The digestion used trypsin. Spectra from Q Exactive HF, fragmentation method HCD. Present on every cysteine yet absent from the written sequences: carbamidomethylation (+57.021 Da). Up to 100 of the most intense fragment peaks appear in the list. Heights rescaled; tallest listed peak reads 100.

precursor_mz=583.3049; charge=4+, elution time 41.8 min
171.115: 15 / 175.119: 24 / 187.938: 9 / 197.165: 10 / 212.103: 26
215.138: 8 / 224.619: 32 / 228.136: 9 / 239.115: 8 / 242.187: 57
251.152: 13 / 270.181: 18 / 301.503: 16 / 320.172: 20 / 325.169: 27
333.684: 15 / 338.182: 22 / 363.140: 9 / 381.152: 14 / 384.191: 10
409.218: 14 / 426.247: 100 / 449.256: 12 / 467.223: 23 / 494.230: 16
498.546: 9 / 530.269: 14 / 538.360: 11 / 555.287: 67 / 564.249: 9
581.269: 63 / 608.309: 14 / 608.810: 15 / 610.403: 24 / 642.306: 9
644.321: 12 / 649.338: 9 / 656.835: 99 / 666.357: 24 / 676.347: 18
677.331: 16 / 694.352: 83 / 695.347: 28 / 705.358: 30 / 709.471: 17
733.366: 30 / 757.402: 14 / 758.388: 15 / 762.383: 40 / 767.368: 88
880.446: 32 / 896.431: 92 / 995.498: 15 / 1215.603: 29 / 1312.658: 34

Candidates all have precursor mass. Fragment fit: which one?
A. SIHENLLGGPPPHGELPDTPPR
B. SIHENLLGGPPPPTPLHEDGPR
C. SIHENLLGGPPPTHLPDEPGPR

C
Matched b and y ions: 11 for A, 11 for B and 16 for C.

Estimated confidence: 99%
Peak identities: 175.119 = y1 | 426.247 = y4 | 555.287 = y5 | 767.368 = y7 | 384.191 = y7 2+ | 880.446 = y8 | 1215.603 = y11 | 608.309 = y11 2+ | 1312.658 = y12 | 656.835 = y12 2+ | 705.358 = y13 2+ | 762.383 = y15 2+ | 338.182 = b3 | 467.223 = b4 | 581.269 = b5 | 694.352 = b6 | 409.218 = y4-NH3 | 320.172 = b3-H2O | 564.249 = b5-NH3 | 676.347 = b6-H2O | 677.331 = b6-NH3 | 666.357 = a6 | 212.103 = int(GGP) | 228.136 = int(NL) | 239.115 = int(TH) | 251.152 = int(IH) | 363.140 = int(HEN-H2O) | 381.152 = int(HEN) | 530.269 = int(PPPTH) | 608.810 = y11 2+ iso1